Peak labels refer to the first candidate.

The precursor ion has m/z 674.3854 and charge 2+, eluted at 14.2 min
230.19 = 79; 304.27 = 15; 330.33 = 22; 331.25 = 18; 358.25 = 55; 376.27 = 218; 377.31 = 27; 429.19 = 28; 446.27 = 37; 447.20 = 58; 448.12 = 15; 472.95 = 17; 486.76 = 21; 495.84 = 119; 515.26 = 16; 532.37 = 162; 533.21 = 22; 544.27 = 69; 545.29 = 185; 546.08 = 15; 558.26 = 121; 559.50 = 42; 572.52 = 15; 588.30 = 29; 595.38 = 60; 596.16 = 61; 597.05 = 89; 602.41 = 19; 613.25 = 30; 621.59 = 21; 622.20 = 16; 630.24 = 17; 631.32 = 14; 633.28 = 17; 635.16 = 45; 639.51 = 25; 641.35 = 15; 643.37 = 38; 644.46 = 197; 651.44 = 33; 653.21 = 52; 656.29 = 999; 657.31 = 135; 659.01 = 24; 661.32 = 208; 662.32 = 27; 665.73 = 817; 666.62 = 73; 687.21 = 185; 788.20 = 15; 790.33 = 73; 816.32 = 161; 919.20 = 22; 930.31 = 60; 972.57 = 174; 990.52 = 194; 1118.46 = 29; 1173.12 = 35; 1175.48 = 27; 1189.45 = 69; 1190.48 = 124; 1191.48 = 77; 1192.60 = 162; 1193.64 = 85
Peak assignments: y1 at 376.27; y2 at 532.37; y3 at 661.32; y4 at 790.33; y6 at 990.52; y6++ at 495.84; b2 at 429.19; b3 at 558.26; b4 at 687.21; b5 at 816.32; y3-H2O at 643.37; a1 at 330.33; b6 or y6-H2O at 972.57; prec-H2O++ at 665.73; y1 iso1 at 377.31; y2 iso1 at 533.21; y3 iso1 at 662.32
Sequence: [TMT6plex]-QAEEERK[TMT6plex]
Confidence: near certain
Monoisotopic mass: 1346.7560 Da
Precursor error: +0.2 ppm
Explained intensity: 44%
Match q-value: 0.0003
Precursor neutral mass: 1346.756 Da
Residues the ladder does not order: none

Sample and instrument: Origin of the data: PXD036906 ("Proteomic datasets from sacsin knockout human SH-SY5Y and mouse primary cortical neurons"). Sample species: Mus musculus. The proteins underwent trypsin digestion. Fragmentation = CID. Fragment masses are of low resolution, good to about 0.5 m/z.